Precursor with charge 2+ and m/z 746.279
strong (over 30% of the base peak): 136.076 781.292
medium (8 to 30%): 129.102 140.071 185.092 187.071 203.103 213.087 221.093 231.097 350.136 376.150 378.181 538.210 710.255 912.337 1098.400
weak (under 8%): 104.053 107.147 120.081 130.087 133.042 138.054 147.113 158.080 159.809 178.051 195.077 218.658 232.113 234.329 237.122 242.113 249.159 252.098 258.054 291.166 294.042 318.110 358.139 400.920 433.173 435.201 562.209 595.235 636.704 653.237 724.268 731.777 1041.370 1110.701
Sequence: ETYGEMAD[+57.0215]C[+57.0215]C[+57.0215]AK (more likely than not)
Measured neutral mass: 1490.543 Da
Marked peaks:
- y1, 147.113
- y3, 378.181
- y4, 538.210
- y5, 710.255
- y6, 781.292
- y7, 912.337
- y8, 1041.370
- y9, 1098.400
- b2, 231.097
- y1-18, 129.102
- y1-17, 130.087
- b2-18, 213.087
- b3-18, 376.150
- b4-18, 433.173
- b5-18, 562.209
- a2, 203.103
- GE internal, 187.071
- YG internal, 221.093
- GEM internal, 318.110
- YGE internal, 350.136
- Imm-M, 104.053
- Imm-C(cam), 133.042
- Imm-Y, 136.076

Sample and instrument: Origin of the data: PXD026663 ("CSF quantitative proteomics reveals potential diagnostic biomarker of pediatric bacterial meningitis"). The sample under study is from Homo sapiens. Experimental condition: material: cerebrospinal fluid. The peptides come from proteins digested with trypsin. These spectra were measured on Q Exactive. These are deconvoluted peaks, so an ion of higher charge, the precursor included, can appear at its 1+ m/z.